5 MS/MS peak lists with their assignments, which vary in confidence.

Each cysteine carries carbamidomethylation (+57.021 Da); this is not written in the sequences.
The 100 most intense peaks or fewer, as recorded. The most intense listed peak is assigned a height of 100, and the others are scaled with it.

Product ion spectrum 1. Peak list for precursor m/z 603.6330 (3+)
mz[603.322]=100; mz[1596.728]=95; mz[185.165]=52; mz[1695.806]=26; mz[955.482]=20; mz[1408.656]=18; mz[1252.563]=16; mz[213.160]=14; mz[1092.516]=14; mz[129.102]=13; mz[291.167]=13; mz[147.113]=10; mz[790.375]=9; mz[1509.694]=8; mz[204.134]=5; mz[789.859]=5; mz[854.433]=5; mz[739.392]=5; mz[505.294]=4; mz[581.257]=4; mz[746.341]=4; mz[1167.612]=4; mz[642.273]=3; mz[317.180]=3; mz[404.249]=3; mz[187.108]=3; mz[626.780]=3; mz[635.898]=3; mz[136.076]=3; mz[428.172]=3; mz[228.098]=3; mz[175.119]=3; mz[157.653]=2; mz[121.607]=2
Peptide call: IVSTGVCHTDAYTLSGK
Probability correct: 0.99
Error: -0.2 ppm
Backbone bonds with an ion: 14 of 16
From protein: S-(hydroxymethyl)glutathione dehydrogenase (LOC113497863, A0A7E5VYK9)
Position in protein: 41-57
Precursor neutral mass: 1807.877 Da
Matched peaks: 1596.73 is y15; 185.17 is a2; 1695.81 is y16; 955.48 is b9; 1408.66 is y13; 1252.56 is y11; 213.16 is b2; 1092.52 is y10; 129.10 is y1-H2O; 291.17 is y3; 147.11 is y1; 1509.69 is y14; 204.13 is y2; 789.86 is y15-H2O++; 854.43 is b8; 739.39 is y7; 505.29 is y5; 746.34 is y14-H2O++; 404.25 is y4; 187.11 is y2-NH3; 626.78 is y11++; 136.08 is immonium Y

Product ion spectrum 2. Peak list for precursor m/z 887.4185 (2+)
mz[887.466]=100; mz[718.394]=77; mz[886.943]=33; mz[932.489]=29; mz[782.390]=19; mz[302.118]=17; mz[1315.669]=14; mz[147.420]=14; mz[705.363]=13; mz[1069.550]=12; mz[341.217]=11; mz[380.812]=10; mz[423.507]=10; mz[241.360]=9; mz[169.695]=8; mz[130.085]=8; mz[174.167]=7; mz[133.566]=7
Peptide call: [+42.0106]-MQPELHVDPSIYM[+15.9949]R
Probability correct: 0.60
Precursor neutral mass: 1772.822 Da
Matched peaks: 932.49 is y8-CH4SO; 782.39 is y6; 302.12 is b2

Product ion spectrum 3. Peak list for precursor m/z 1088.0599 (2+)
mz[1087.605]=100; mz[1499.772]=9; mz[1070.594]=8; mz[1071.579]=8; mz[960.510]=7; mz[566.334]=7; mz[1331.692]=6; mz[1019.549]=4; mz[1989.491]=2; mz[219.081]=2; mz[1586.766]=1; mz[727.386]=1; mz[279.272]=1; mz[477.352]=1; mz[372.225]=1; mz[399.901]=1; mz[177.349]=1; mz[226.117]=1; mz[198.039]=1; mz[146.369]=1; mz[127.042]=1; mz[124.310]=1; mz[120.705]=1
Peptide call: SMVISASPAPQSPAPSTPPPQK
Probability correct: 0.90
Error: +0.5 ppm
Backbone bonds with an ion: 6 of 21
From protein: Transcription initiation factor TFIID subunit 6 (LOC113492730, A0A7E5VCY3)
Position in protein: 498-519
Precursor neutral mass: 2174.105 Da
Matched peaks: 1499.77 is y15; 566.33 is y5; 1331.69 is y13; 1019.55 is y10; 219.08 is b2; 372.23 is y3; 226.12 is PQ internal

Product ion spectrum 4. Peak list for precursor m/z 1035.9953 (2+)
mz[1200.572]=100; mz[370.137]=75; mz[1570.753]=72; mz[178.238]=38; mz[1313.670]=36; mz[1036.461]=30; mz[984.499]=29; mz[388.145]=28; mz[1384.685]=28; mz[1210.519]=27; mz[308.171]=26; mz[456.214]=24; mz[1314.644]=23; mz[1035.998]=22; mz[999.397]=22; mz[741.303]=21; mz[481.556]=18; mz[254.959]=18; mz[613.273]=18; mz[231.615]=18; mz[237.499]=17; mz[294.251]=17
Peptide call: DGNTLGEAISEHLEDETIK
Probability correct: 0.90
Error: +0.4 ppm
Backbone bonds with an ion: 6 of 18
From protein: Protein penguin (LOC113492123, A0A7E5VAD4)
Position in protein: 571-589
Precursor neutral mass: 2069.976 Da
Matched peaks: 1200.57 is y10; 370.14 is b4-H2O; 1570.75 is y14; 1313.67 is y11; 984.50 is y8; 388.15 is b4; 1384.69 is y12; 1036.00 is precursor++; 741.30 is b8-NH3

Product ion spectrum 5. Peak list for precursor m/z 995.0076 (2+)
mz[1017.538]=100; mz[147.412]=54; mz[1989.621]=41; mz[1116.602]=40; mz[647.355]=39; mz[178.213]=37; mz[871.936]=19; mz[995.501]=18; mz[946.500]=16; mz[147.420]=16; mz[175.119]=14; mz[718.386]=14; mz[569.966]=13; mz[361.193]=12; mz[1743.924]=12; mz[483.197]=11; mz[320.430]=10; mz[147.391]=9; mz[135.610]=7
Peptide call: VFPEGTNQVADIAPIFDR
Probability correct: 0.90
Error: +0.2 ppm
Backbone bonds with an ion: 7 of 17
Precursor neutral mass: 1988.001 Da
Matched peaks: 1017.54 is y9; 1116.60 is y10; 647.36 is y5; 871.94 is y16++; 946.50 is y8; 175.12 is y1; 718.39 is y6

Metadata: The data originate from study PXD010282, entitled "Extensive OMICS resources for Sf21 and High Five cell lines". Species in the dataset: Spodoptera frugiperda and Trichoplusia ni. The enzyme used for digestion was trypsin. The peak lists were processed by MaxQuant, which moves fragments of known charge to their 1+ m/z.